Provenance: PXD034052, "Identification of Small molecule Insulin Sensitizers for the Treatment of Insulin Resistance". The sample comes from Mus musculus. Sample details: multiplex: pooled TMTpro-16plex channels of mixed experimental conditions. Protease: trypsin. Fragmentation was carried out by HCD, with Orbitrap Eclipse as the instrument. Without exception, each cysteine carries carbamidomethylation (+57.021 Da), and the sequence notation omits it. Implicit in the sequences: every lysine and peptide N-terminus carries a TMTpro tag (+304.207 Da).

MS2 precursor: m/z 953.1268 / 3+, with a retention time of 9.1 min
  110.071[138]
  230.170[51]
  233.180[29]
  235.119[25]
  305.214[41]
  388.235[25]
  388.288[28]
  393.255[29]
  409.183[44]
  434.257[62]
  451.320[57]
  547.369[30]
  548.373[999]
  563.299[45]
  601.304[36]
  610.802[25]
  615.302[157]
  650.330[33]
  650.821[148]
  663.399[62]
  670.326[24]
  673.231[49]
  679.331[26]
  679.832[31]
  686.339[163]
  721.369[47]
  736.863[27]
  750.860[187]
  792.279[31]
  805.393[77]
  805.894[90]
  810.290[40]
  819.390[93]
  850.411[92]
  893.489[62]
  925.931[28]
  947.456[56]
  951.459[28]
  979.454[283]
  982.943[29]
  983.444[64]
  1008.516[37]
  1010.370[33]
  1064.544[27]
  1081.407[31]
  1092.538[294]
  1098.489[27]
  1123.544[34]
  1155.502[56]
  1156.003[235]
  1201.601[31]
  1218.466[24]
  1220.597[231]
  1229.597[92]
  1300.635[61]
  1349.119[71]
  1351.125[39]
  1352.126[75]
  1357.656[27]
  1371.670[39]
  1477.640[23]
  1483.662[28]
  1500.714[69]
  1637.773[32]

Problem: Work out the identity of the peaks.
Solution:
| m/z | ion |
|---|---|
| 110.071 | imm(H) |
| 235.119 | HP internal |
| 305.214 | tag ion |
| 409.183 | HAAE internal |
| 434.257 | b1 |
| 451.320 | y1 |
| 548.373 | y2 |
| 563.299 | b2 |
| 610.802 | y8^2+ |
| 615.302 | b8^2+ |
| 650.330 | b3 |
| 650.821 | b9^2+ |
| 663.399 | y3 |
| 670.326 | y9-H2O^2+ |
| 673.231 | PDDTED internal |
| 679.331 | y9^2+ |
| 679.832 | y9^2+ isotope |
| 686.339 | b10^2+ |
| 721.369 | b4 |
| 750.860 | b11^2+ |
| 819.390 | b12^2+ |
| 850.411 | b5 |
| 893.489 | y5 |
| 947.456 | precursor-NH3^3+ |
| 951.459 | a6 |
| 979.454 | b6 |
| 982.943 | b15^2+ |
| 983.444 | b15^2+ isotope |
| 1008.516 | y6 |
| 1064.544 | a7 |
| 1092.538 | b7 |
| 1123.544 | y7 |
| 1155.502 | b18^2+ |
| 1201.601 | a8 |
| 1220.597 | y8 |
| 1229.597 | b8 |
| 1300.635 | b9 |
| 1357.656 | y9 |
| 1371.670 | b10 |
| 1500.714 | b11 |
| 1637.773 | b12 |

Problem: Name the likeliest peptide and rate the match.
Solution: EESAEELHAAEHPDDTEDPK
Estimated probability: 0.99

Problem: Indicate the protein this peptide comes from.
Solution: Small acidic protein (Smap, Q9R0P4), residues 143 to 162; number of other genes with the same peptide: 1.

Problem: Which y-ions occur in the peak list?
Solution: y1, y2, y3, y5, y6, y7, y8 and y9.

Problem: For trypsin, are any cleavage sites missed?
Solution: Count: 0.